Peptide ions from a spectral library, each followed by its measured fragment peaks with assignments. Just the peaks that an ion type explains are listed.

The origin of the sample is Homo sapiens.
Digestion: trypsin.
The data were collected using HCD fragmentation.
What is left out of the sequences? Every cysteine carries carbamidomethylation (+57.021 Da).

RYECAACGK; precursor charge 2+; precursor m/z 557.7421
    m/z=129.102, I=53 (y1-H2O)
    m/z=130.086, I=22 (y1-NH3)
    m/z=133.043, I=26 (imm. C(cam))
    m/z=147.113, I=40 (y1)
    m/z=186.124, I=20 (y2-H2O)
    m/z=187.108, I=6 (y2-NH3)
    m/z=204.134, I=77 (y2)
    m/z=340.646, I=8 (b5++)
    m/z=346.155, I=8 (y3-H2O)
    m/z=364.165, I=54 (y3)
    m/z=376.163, I=6 (b6++)
    m/z=435.202, I=14 (y4)
    m/z=449.214, I=11 (b3)
    m/z=549.228, I=40 (parent-NH3++)
    m/z=609.245, I=12 (b4)
    m/z=652.288, I=9 (a5)
    m/z=666.270, I=12 (y6)
    m/z=680.282, I=34 (b5)
    m/z=723.325, I=27 (a6)
    m/z=751.320, I=100 (b6)
    m/z=883.355, I=19 (a7)
    m/z=911.350, I=64 (b7)
    m/z=940.375, I=8 (a8)
    m/z=958.375, I=7 (y8)
    m/z=968.372, I=40 (b8)
Assignment confidence: 99%

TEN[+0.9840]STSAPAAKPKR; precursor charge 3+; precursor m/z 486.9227
    m/z=175.118, I=10 (y1)
    m/z=203.102, I=94 (a2)
    m/z=231.097, I=51 (b2)
    m/z=346.123, I=11 (b3)
    m/z=368.229, I=6 (int(PAAK))
    m/z=384.246, I=54 (y7++)
    m/z=400.264, I=22 (y3)
    m/z=419.763, I=25 (y8++)
    m/z=463.281, I=10 (y9++)
    m/z=513.804, I=23 (y10++)
    m/z=557.321, I=26 (y11++)
    m/z=605.822, I=10 (y12-H2O++)
    m/z=614.833, I=65 (y12++)
    m/z=679.352, I=7 (y13++)
    m/z=767.485, I=100 (y7)
    m/z=838.525, I=12 (y8)
    m/z=925.560, I=12 (y9)
Assignment confidence: 99%

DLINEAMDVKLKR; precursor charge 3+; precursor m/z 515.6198
    m/z=175.119, I=16 (y1)
    m/z=201.123, I=100 (a2)
    m/z=216.098, I=4 (int(NE-CO))
    m/z=228.135, I=7 (int(IN))
    m/z=229.118, I=37 (b2)
    m/z=244.092, I=13 (int(NE))
    m/z=315.130, I=12 (int(NEA))
    m/z=322.234, I=9 (y5++)
    m/z=357.176, I=7 (int(INE))
    m/z=416.298, I=7 (y3)
    m/z=445.269, I=6 (y7++)
    m/z=480.787, I=23 (y8++)
    m/z=536.302, I=8 (y9-H2O++)
    m/z=544.394, I=7 (y4)
    m/z=545.309, I=21 (y9++)
    m/z=593.817, I=18 (y10-NH3++)
    m/z=602.330, I=86 (y10++)
    m/z=643.458, I=10 (y5)
    m/z=650.364, I=11 (y11-NH3++)
    m/z=658.871, I=63 (y11++)
    m/z=758.488, I=13 (y6)
    m/z=889.528, I=17 (y7)
    m/z=960.568, I=14 (y8)
    m/z=1089.600, I=7 (y9)
Assignment confidence: 99%